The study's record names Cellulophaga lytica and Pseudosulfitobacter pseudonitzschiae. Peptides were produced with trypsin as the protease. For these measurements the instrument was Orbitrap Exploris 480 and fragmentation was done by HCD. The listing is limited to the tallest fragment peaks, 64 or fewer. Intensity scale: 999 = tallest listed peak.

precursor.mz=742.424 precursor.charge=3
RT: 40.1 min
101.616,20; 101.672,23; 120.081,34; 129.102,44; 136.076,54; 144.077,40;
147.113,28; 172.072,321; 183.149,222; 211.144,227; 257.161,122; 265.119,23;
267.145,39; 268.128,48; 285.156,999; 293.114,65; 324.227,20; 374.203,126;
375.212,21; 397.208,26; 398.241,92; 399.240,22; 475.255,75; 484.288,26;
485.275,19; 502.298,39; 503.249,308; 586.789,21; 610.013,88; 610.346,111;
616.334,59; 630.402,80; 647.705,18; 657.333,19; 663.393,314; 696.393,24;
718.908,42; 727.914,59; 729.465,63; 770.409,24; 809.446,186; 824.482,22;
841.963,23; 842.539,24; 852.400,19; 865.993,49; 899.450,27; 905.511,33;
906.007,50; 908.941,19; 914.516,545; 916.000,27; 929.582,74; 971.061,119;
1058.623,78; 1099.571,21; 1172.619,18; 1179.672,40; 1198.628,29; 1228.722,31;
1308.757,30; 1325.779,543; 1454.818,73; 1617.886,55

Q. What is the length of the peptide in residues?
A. 20 residues long.

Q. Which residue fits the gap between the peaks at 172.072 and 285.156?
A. With a residue mass of 113.084, leucine or isoleucine (L/I) matches the gap of 113.084.

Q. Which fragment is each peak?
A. 147.113 -> y1 +K | 502.298 -> y4 +QNI | 630.402 -> y5 +K | 729.465 -> y6 +V | 842.539 -> y7 +I | 929.582 -> y8 +S | 1058.623 -> y9 +E | 1228.722 -> y11 +GL | 1325.779 -> y12 +P | 663.393 -> y12++ | 1454.818 -> y13 +E | 727.914 -> y13++ | 1617.886 -> y14 +Y | 809.446 -> y14++ | 865.993 -> y15++ +I | 914.516 -> y16++ +P | 971.061 -> y17++ +I | 647.705 -> y17+++ | 172.072 -> b2 +NG | 285.156 -> b3 +I | 398.241 -> b4 +I | 129.102 -> y1-H2O | 484.288 -> y4-H2O | 485.275 -> y4-NH3 | 1308.757 -> y12-NH3 | 718.908 -> y13-H2O++ | 905.511 -> y16-H2O++ | 906.007 -> y16-NH3++ | 267.145 -> b3-H2O | 268.128 -> b3-NH3 | 144.077 -> a2 | 257.161 -> a3 | 183.149 -> int(IP-CO) | 211.144 -> int(IP) | 265.119 -> int(YE-CO) | 293.114 -> int(YE) | 324.227 -> int(IIP) | 397.208 -> int(EPGL) | 503.249 -> int(PIYE) | 136.076 -> Y immonium

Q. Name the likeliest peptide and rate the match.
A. {"NGIIPIYEPGLESIVKQNIK": 0.99}